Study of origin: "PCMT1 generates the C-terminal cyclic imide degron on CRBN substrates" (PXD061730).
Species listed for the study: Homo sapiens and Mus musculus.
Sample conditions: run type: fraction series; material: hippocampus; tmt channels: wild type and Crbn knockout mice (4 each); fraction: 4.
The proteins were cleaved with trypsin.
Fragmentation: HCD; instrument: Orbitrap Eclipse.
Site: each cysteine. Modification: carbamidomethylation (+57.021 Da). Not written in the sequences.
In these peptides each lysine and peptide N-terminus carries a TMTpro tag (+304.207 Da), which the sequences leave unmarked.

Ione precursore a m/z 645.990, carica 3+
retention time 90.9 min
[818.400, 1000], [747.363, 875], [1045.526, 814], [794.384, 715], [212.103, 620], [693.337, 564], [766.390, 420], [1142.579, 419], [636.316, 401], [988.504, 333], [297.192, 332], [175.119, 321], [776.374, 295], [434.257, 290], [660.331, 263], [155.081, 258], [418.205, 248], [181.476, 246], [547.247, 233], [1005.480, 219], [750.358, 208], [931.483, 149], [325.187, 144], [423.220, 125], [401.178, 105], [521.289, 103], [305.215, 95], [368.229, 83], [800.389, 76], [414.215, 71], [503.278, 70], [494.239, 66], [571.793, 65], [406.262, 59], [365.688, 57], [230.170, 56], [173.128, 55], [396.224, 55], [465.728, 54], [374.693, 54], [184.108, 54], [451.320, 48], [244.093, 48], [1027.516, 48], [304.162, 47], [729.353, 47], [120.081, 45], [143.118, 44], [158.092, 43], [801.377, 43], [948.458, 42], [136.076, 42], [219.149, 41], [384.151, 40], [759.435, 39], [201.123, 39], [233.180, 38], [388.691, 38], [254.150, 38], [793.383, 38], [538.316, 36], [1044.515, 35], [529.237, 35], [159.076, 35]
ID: ESDGTPGGLASLENER, probability 0.99
Elemental formula: C73[13C]7H131N21[15N]2O32; Calculated monoisotopic mass: 1934.9506 Da; Species: Mus musculus; Order not fixed by the main ion series: none
Matched peaks:
155.08 → int(PG)
158.09 → y1-NH3
159.08 → int(GT)
173.13 → int(SL-CO)
175.12 → y1
201.12 → int(SL)
212.10 → int(PGG)
244.09 → int(EN)
304.16 → y2
305.22 → tag ion
325.19 → int(PGGL)
396.22 → int(PGGLA)
401.18 → y3-NH3
406.26 → a1
418.21 → y3
434.26 → b1
503.28 → b2-H2O
521.29 → b2
529.24 → y4-H2O
547.25 → y4
571.79 → y11++
636.32 → b3
660.33 → y5
693.34 → b4
729.35 → y6-H2O
747.36 → y6
766.39 → a5
776.37 → b5-H2O
794.38 → b5
800.39 → y7-H2O
801.38 → y7-NH3
818.40 → y7
931.48 → y8
948.46 → b7
988.50 → y9
1005.48 → b8
1027.52 → y10-H2O
1045.53 → y10
1142.58 → y11